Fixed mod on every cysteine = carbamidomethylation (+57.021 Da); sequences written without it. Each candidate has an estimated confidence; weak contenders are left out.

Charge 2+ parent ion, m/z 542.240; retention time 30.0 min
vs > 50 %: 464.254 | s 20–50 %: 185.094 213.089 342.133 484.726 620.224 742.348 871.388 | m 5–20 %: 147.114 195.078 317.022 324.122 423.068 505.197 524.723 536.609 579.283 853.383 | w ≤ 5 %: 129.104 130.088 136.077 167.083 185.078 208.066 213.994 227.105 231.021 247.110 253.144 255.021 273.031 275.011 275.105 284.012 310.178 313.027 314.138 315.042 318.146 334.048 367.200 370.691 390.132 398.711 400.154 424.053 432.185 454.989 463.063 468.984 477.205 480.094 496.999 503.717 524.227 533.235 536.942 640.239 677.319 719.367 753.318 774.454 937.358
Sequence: DPEYDPGYK, very strong
Modifications: none
Formula: C49H66N10O18
Cleavages seen: 8 of 8
From protein: Zinc finger protein 428 (ZNF428, Q96B54)
Position in protein: 58-66
Species: Homo sapiens
Residues the ladder does not order: none
Peak labels:
129.104: y1-H2O
130.088: y1-NH3
136.077: imm(Y)
147.114: y1
185.094: a2
195.078: b2-H2O
213.089: b2
227.105: int. PE
310.178: y2
314.138: a3
318.146: int. PGY
324.122: b3-H2O
342.133: b3
367.200: y3
464.254: y4
477.205: a4
484.726: y8++
505.197: b4
533.235: prec-H2O++
579.283: y5
620.224: b5
742.348: y6
853.383: y7-H2O
871.388: y7
937.358: b8

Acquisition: Organism(s): Homo sapiens. The peptide ions were fragmented by HCD.